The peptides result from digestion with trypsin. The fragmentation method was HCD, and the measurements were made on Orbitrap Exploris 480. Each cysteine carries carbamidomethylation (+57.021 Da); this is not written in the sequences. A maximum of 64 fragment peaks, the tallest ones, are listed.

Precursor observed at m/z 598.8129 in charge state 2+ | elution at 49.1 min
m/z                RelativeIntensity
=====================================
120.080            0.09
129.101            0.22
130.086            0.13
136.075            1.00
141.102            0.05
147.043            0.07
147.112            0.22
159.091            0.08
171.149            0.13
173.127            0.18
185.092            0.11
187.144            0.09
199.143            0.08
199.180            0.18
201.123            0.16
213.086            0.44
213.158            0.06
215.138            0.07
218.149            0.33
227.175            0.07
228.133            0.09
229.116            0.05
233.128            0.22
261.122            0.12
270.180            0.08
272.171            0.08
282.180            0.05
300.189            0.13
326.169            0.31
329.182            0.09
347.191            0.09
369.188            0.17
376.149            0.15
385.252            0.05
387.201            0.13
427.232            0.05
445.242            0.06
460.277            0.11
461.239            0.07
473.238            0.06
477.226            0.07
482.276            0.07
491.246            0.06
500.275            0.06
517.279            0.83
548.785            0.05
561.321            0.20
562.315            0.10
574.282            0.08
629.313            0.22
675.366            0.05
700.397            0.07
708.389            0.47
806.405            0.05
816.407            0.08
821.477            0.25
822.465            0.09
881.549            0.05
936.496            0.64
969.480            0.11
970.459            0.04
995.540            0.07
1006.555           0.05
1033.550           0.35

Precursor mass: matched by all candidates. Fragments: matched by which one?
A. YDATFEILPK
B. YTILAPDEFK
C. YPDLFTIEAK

Result: C, YPDLFTIEAK.

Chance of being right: 99%
Assigned peaks: 147.112 y1, 218.149 y2, 347.191 y3, 460.277 y4, 561.321 y5, 708.389 y6, 821.477 y7, 936.496 y8, 1033.550 y9, 517.279 y9²⁺, 261.122 b2, 376.149 b3, 129.101 y1-H2O, 130.086 y1-NH3, 201.123 y2-NH3, 329.182 y3-H2O, 233.128 a2, 185.092 PD-CO internal, 187.144 TI-CO internal, 213.086 PD internal, 215.138 TI internal, 229.116 DL internal, 326.169 PDL internal, 473.238 PDLF internal, 491.246 FTIE internal, 574.282 PDLFT internal, 120.080 F immonium, 136.075 Y immonium